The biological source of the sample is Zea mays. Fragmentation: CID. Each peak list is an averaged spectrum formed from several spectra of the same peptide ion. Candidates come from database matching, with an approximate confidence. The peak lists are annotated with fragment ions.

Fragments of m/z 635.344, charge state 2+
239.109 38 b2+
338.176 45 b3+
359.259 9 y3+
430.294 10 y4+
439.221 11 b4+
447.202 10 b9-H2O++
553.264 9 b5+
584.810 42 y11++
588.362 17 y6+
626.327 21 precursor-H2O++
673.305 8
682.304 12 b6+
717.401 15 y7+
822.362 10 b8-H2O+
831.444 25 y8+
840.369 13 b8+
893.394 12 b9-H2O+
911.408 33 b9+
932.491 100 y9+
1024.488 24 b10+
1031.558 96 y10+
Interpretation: THVTNEGTALVK (99%)
Monoisotopic mass: 1268.6725 Da; Matched intensity: 99%; Residues the ladder does not order: G7-T8, V11-K12